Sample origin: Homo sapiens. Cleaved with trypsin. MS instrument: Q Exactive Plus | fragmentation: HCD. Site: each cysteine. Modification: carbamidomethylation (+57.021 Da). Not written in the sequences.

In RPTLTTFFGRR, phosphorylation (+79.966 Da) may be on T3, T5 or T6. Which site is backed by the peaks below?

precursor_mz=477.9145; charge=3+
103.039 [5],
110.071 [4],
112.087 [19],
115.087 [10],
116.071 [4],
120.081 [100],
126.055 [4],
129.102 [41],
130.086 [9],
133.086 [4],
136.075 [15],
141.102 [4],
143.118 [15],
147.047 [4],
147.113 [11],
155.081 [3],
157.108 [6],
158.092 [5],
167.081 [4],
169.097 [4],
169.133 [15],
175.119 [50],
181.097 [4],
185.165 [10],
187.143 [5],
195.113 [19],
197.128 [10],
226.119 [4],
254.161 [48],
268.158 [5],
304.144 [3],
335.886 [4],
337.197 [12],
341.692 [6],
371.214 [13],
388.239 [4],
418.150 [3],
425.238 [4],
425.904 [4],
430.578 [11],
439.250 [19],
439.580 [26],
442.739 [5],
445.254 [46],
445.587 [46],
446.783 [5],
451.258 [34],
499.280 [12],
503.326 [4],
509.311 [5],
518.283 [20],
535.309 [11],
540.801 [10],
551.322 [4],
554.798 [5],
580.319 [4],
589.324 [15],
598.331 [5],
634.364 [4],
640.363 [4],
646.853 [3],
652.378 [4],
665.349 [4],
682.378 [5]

The modification must be on T3, not on T5, to fit y7 2+ at 442.739 and y8 2+ at 499.280. Agreement with y7 2+ at 442.739 and y8 2+ at 499.280 is found for T3 but not for T6. Localized to T3: RPT(ph)LTTFFGRR.

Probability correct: 99%
Labelled peaks:
175.119	y1 +R
388.239	y3 +GR
535.309	y4 +F
268.158	y4 2+
682.378	y5 +F
341.692	y5 2+
442.739	y7 2+ +TT
499.280	y8 2+ +L
254.161	b2 +RP
157.108	y1-H2O
158.092	y1-NH3
371.214	y3-NH3
518.283	y4-NH3
665.349	y5-NH3
540.801	y9-H3PO4 2+
589.324	y10-H3PO4 2+
337.197	b3-H3PO4
418.150	b3-NH3
652.378	b6-H3PO4
580.319	b10-H3PO4 2+
445.254	prec-H3PO4 3+
112.087	Imm-R-NH3
120.081	Imm-F
445.587	prec-H3PO4 3+ 13C